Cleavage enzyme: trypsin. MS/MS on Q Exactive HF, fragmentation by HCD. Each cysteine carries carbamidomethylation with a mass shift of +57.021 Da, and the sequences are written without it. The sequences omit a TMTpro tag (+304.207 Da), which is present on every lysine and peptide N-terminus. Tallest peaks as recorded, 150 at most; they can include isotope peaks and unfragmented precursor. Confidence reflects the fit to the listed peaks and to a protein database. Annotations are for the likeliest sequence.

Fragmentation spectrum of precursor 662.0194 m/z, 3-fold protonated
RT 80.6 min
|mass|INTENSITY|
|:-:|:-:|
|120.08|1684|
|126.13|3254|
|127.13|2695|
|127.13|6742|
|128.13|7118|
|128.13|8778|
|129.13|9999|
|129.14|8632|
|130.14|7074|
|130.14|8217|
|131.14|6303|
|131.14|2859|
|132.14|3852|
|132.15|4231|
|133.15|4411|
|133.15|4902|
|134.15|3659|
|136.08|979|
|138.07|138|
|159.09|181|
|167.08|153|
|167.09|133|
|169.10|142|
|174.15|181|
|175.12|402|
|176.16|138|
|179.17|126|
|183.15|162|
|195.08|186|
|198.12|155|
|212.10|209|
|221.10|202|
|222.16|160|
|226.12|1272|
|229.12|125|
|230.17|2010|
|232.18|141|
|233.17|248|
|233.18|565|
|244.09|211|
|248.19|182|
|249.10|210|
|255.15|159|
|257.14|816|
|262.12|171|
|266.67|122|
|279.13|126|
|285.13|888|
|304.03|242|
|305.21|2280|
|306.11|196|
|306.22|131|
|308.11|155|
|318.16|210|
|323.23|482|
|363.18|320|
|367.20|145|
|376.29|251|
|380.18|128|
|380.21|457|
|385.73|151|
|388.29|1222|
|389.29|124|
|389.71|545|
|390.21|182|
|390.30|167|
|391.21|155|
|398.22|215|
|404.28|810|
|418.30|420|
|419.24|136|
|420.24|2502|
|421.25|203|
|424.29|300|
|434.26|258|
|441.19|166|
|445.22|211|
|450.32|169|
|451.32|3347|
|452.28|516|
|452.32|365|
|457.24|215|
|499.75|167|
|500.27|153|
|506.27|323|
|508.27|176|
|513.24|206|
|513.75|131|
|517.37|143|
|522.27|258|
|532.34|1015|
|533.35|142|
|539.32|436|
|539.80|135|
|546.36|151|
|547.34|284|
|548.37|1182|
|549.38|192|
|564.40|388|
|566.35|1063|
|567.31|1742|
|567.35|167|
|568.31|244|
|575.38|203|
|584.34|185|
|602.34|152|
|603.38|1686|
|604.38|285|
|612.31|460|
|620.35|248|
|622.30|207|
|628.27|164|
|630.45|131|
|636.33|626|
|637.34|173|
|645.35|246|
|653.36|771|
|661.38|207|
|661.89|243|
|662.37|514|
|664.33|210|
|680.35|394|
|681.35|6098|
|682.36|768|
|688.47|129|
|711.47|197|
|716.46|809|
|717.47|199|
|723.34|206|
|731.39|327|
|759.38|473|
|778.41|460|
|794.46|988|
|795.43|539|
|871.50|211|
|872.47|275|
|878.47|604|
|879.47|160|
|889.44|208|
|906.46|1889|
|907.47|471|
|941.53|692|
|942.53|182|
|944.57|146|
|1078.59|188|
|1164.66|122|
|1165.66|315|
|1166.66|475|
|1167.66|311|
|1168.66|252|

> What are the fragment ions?
y1 +K	451.32
y2 +D	566.35
y4 +LD	794.46
y5 +F	941.53
y6 +H	1078.59
y6++	539.80
b1 +D	420.24
b2 +F	567.31
b3 +N	681.35
b4 +P	778.41
b5 +Q	906.46
b6++ +H	522.27
b3-NH3	664.33
b5-NH3	889.44
a2	539.32
a3	653.36
a5	878.47
PQ-CO internal	198.12
NP internal	212.10
PQ internal	226.12
LD internal	229.12
HF-CO internal	257.14
FN internal	262.12
HF internal	285.13
PQH internal	363.18
HFL internal	398.22
HFLD internal	513.24
immonium F	120.08
intact tag	305.21
reporter ion	126.13
reporter ion	127.13
reporter ion	127.13
reporter ion	128.13
reporter ion	128.13
reporter ion	129.13
reporter ion	129.14
reporter ion	130.14
reporter ion	130.14
reporter ion	131.14
reporter ion	131.14
reporter ion	132.14
reporter ion	132.15
reporter ion	133.15
reporter ion	133.15
reporter ion	134.15
intact tag M+1	306.22
b1 M+1	421.25
y1 M+1	452.32
y2 M+1	567.35
b2 M+1	568.31
b3 M+1	682.36
a5 M+1	879.47
b5 M+1	907.47
y5 M+1	942.53

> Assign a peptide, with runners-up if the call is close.
DFNPQHFLDDK 99%